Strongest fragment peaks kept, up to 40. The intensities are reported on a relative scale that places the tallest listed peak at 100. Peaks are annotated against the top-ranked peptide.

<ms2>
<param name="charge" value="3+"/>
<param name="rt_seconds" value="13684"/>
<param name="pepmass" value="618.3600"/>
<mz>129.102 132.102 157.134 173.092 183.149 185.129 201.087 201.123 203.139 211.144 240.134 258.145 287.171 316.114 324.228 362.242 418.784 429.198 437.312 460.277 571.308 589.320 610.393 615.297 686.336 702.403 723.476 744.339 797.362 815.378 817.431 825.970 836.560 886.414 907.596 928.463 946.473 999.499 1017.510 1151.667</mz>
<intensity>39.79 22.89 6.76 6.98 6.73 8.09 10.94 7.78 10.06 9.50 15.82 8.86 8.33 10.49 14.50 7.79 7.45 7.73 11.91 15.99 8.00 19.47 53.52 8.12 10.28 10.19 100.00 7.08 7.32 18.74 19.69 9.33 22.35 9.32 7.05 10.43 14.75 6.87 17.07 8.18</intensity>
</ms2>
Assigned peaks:
132.10 → y1
203.14 → y2
460.28 → y4
589.32 → y5
702.40 → y6
817.43 → y7
946.47 → y8
1017.51 → y9
287.17 → b3
610.39 → b6
723.48 → b7
362.24 → b7²⁺
836.56 → b8
418.78 → b8²⁺
907.60 → b9
1151.67 → b11
825.97 → b15²⁺
185.13 → y2-H2O
571.31 → y5-H2O
928.46 → y8-H2O
999.50 → y9-H2O
173.09 → AE-CO internal
183.15 → PL-CO internal
201.09 → AE internal
211.14 → PL internal
240.13 → EK-H2O internal
258.15 → EK internal
316.11 → AED internal
324.23 → PLL internal
429.20 → IAED internal
437.31 → PLLI internal
Candidate sequences:
1. TGKPLLIIAEDIEKEAL - 99%
Mods: none
Monoisotopic mass: 1852.0557 Da
Mass error: +1.3 ppm
Bond coverage: 11 of 16
Observed mass: 1852.058 Da
Order not fixed by the main ion series: T1-K3, P4-L6, K14-E15

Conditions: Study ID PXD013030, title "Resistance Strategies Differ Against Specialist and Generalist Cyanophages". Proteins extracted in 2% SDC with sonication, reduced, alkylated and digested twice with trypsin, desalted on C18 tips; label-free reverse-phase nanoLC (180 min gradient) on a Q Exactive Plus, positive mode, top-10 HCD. Recorded for this sample: organism: Synechococcus; treatment: cyanophage infection. Protease: trypsin. For these spectra the fragmentation method was HCD.